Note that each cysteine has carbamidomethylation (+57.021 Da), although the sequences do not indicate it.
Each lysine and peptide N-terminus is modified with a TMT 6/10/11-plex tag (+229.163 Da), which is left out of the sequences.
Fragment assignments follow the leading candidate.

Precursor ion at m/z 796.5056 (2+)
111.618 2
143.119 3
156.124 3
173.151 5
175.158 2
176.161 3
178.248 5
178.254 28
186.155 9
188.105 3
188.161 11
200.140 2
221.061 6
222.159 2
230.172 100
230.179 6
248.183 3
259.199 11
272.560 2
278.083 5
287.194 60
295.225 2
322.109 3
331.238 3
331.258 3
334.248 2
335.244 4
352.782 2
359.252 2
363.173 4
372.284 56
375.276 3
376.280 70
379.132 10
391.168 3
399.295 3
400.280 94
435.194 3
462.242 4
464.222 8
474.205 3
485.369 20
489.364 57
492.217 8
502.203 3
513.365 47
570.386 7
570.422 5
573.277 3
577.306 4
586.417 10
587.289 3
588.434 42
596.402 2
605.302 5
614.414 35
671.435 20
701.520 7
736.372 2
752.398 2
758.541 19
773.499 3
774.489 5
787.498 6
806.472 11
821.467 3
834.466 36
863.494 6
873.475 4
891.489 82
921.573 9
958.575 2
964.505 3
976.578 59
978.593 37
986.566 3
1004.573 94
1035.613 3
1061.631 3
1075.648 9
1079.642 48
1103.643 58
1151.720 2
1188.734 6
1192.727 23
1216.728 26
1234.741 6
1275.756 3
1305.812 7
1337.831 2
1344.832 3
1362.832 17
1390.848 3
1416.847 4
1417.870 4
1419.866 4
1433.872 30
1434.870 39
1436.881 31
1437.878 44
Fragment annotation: 376.28: y(1) +K, 489.36: y(2) +L, 588.43: y(3) +V, 701.52: y(4) +I, 758.54: y(5) +G, 921.57: y(6) +M[+31.9898], 978.59: y(7) +G, 1079.64: y(8) +T, 1192.73: y(9) +L, 1305.81: y(10) +L, 287.19: b(1) +G, 400.28: b(2) +L, 513.37: b(3) +L, 614.41: b(4) +T, 671.44: b(5) +G, 834.47: b(6) +M[+31.9898], 891.49: b(7) +G, 1004.57: b(8) +I, 1103.64: b(9) +V, 1216.73: b(10) +L, 359.25: y(1)-NH3, 570.42: y(3)-H2O, 1061.63: y(8)-H2O, 596.40: b(4)-H2O, 873.48: b(7)-H2O, 986.57: b(8)-H2O, 259.20: a(1), 372.28: a(2), 485.37: a(3), 586.42: a(4), 806.47: a(6), 863.49: a(7), 976.58: a(8), 1075.65: a(9), 1188.73: a(10), 787.50: p-H2O^2, 221.06: internal GM[+31.9898], 278.08: internal GM[+31.9898]G, 322.11: internal TGM[+31.9898], 379.13: internal TGM[+31.9898]G, 391.17: internal GM[+31.9898]GI, 435.19: internal LTGM[+31.9898], 230.17: intact tag
Putative peptide: GLLTGM[+31.9898]GIVLK
How sure: fairly high
Modified residues: dioxidation on M6
Calculated monoisotopic mass: 1590.9784 Da
Precursor mass error: +11.4 ppm
Matched intensity: 76%
Taxon: Desulfitobacterium hafniense
Order taken from the database: none

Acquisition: Source organism: Desulfitobacterium hafniense DCB-2. Recorded for this sample: strain: DCB-2; material: cells; extract: OFF-Gel peptide fraction; fraction: 12. The proteins were cleaved with trypsin. Data were collected with HCD fragmentation on Orbitrap Fusion Lumos.